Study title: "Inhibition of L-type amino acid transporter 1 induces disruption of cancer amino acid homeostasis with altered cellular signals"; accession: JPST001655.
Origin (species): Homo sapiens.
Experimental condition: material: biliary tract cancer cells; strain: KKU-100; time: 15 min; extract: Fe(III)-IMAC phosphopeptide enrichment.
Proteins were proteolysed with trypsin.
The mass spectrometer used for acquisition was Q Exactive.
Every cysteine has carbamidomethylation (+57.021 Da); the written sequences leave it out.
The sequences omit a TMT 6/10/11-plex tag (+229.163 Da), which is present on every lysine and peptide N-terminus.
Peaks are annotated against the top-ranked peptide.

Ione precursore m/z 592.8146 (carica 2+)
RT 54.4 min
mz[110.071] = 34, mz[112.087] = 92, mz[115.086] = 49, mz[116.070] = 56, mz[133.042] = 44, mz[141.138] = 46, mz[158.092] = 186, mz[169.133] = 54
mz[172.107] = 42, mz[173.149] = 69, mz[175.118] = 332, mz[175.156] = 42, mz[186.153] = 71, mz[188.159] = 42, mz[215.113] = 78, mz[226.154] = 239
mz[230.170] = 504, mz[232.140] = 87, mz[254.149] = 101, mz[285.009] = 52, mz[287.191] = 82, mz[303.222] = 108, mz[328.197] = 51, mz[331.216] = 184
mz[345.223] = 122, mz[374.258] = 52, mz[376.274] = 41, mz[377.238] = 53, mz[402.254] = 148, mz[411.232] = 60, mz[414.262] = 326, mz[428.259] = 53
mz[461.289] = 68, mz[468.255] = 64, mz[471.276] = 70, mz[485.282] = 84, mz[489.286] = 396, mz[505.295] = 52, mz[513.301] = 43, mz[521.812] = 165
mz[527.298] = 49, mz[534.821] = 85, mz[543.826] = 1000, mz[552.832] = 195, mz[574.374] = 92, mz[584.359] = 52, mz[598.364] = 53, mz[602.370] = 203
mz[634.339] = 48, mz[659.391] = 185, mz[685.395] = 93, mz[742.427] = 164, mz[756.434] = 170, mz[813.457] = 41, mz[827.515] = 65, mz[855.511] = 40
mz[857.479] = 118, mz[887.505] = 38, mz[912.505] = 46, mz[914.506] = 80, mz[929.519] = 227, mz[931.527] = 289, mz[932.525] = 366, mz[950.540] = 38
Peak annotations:
112.087 → immonium R-NH3
158.092 → y1-NH3
175.118 → y1
215.113 → y2-NH3
230.170 → cleaved tag
232.140 → y2
303.222 → a1
328.197 → y3-NH3
331.216 → b1
345.223 → y3
374.258 → a2
402.254 → b2
428.259 → y4-H3PO4
461.289 → a3
471.276 → b3-H2O
485.282 → y5-H3PO4
489.286 → b3
543.826 → precursor-H3PO4++
574.374 → a4
584.359 → b4-H2O
598.364 → y6-H3PO4
602.370 → b4
659.391 → b5
685.395 → y7-H3PO4
742.427 → b6-H3PO4
756.434 → y8-H3PO4
855.511 → b7-H3PO4
Interpretation: TASIGT(ph)LGR 99%
Theoretical neutral mass: 1183.6165 Da
Mass error: -1.6 ppm
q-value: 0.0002
Protein match: Neogenin (NEO1, Q92859)
Taxon: Homo sapiens
Observed mass: 1183.615 Da
Order taken from the database: none